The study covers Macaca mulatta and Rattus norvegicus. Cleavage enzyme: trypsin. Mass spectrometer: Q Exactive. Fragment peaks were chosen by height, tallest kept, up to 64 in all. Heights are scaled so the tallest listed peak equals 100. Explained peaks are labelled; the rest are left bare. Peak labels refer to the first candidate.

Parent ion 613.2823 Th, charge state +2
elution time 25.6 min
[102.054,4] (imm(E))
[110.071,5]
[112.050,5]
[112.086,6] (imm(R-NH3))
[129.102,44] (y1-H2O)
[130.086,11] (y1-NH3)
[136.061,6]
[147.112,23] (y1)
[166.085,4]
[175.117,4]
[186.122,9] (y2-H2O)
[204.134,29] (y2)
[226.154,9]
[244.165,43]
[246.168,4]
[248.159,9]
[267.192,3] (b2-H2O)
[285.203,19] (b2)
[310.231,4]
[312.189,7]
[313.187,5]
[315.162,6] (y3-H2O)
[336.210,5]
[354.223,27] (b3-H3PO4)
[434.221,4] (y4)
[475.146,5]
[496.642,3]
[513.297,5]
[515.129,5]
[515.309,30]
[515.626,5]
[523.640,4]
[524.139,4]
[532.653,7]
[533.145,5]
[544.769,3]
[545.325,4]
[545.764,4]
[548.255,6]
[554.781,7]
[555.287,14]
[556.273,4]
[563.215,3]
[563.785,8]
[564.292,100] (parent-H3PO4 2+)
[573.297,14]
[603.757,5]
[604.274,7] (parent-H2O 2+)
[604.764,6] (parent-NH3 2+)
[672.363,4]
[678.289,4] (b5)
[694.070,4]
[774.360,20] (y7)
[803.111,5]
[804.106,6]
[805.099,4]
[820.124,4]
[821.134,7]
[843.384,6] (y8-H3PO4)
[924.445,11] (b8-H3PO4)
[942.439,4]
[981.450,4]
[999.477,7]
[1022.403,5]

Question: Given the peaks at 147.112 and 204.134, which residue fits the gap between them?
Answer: The residue mass of glycine (G) is 57.021, which matches the gap of 57.022.

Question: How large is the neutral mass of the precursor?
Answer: Neutral mass = 2 × (m/z − 1.00728) = 1224.550 Da.

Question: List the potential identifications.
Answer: RKS[+79.9663]PENTEGK (confident, 99%)